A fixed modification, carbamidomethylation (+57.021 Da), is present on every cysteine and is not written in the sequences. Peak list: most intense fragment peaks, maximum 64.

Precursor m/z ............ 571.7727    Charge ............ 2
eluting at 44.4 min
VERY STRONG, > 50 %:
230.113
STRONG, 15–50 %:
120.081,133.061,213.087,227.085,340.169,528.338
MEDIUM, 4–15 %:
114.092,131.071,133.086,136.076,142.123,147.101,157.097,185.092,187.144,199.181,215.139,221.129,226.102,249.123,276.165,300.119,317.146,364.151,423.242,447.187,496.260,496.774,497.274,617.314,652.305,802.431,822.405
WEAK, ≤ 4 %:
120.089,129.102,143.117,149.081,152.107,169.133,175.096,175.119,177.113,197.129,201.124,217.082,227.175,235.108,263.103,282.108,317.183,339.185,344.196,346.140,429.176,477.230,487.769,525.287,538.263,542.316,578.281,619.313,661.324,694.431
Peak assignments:
y2: 230.113
immonium F: 120.081
y2-NH3: 213.087
y1: 133.061
y3: 317.146
internal SP: 185.092
a2: 187.144
b2: 215.139
internal SP-CO: 157.097
internal TFD: 364.151
internal TF: 249.123
internal TF-CO: 221.129
y3-NH3: 300.119
y4-NH3: 447.187
b3-H2O: 344.196
b2-H2O: 197.129
internal DT: 217.082
internal TFD-H2O: 346.140
internal FS: 235.108
internal FD: 263.103
b5: 578.281
b6-H2O: 661.324
b4: 477.230
Likeliest peptide: LTFDTTFSPN (very strong, 99%)
Formula: C52H75N11O18; Monoisotopic mass: 1141.5292 Da; Precursor mass error: +1.5 ppm; Matched intensity: 52%; Backbone bonds with an ion: 6 of 9; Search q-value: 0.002; From protein: Non-selective voltage-gated ion channel VDAC2 (VDAC2, P45880); Position in protein: 108-117; Protein's organism: Homo sapiens; Observed mass: 1141.531 Da; Cleavage: one end was not made by the enzyme; Stretches of unproven order: L1-T2, F3-D4, T6-F7

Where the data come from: The analysed material came from Homo sapiens. Proteolytic enzyme: trypsin. Fragmentation by HCD; spectra measured on Q Exactive HF.